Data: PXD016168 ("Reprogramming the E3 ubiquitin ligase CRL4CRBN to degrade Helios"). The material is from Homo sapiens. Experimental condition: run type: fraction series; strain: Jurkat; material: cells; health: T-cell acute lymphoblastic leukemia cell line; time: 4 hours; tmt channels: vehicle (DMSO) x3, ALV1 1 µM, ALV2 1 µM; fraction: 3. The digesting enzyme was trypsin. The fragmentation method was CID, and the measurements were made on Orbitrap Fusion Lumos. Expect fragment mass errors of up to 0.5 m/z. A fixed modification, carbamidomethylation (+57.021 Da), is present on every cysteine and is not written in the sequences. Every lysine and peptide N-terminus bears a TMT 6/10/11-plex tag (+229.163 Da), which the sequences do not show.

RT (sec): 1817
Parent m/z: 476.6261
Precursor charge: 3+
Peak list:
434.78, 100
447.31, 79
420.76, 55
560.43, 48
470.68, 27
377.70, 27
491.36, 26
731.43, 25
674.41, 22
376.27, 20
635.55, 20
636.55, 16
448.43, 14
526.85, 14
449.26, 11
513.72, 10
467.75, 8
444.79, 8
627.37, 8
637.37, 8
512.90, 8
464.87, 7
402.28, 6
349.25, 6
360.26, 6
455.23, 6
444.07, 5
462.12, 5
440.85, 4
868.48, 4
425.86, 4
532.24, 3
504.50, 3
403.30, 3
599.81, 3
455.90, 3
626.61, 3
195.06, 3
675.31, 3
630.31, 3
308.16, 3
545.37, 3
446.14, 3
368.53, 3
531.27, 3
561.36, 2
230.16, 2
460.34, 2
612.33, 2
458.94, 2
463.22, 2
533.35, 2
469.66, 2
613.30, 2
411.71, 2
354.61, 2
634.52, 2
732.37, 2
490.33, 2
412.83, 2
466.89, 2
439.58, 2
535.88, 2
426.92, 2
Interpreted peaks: y1 +K 376.27, y2 +A 447.31, y3 +L 560.43, y4 2+ +H 349.25, y5 2+ +G 377.70, b3 +TTL 545.37, b4 +E 674.41, b5 +G 731.43, b6 +H 868.48, b6 2+ 434.78, b7 2+ +L 491.36, b8 2+ +A 526.85, prec-H2O 3+ 470.68, y2 isotope 448.43, y3 isotope 561.36, b4 isotope 675.31, b5 isotope 732.37
Assignment: TTLEGHLAK [very strong]
Monoisotopic mass: 1426.8550 Da | Intensity explained: 62% | Source protein: Kinesin-like protein KIFC1 (KIFC1, Q9BW19) | Location: 186-194 | Neutral mass: 1426.856 Da | Residues whose order the peaks leave open: T1-L3